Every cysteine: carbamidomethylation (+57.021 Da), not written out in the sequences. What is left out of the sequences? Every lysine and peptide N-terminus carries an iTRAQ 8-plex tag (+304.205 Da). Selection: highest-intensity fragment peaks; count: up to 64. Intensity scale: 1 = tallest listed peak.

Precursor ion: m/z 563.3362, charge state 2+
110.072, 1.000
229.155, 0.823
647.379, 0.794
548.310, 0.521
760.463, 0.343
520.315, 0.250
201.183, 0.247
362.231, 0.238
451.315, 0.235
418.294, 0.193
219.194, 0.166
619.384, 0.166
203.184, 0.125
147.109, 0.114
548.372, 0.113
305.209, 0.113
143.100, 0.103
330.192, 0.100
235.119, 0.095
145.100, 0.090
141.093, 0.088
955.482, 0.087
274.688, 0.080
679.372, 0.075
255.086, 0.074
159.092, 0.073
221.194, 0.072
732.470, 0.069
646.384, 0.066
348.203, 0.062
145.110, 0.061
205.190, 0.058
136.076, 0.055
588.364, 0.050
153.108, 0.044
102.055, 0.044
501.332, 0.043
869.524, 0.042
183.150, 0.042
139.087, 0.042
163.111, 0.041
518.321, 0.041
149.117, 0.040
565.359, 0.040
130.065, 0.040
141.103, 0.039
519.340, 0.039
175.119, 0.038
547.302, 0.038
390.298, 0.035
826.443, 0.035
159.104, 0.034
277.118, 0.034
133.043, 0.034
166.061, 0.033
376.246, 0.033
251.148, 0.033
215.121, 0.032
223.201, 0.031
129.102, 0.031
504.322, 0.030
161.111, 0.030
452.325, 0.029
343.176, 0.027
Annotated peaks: 110.072 imm. H; 229.155 y2; 647.379 b3; 548.310 b2; 760.463 b4; 520.315 a2; 362.231 b1; 619.384 a3; 305.209 tag ion; 235.119 int(HP); 159.092 imm. W; 732.470 a4; 348.203 y3-H2O; 251.148 int(IH)
Proposed peptide: GWVIHPL
Match probability: 0.90
PTMs: only the fixed ones
Elemental formula: C48[13C]7H84N13[15N]O11
Mass error: -6.3 ppm
Bonds covered: 5 of 6
Source protein: Band 3 anion transport protein (SLC4A1, P02730)
Location: 647-653
Species: Homo sapiens
Termini: one end was not made by the enzyme
Stretches of unproven order: P6-L7

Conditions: The sample was prepared from Homo sapiens. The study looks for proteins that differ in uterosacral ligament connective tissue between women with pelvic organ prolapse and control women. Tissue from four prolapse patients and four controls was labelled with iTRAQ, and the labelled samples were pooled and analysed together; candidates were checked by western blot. Sample conditions: material: uterosacral ligament connective tissue. Digestion was done with trypsin. Spectra were acquired on Q Exactive.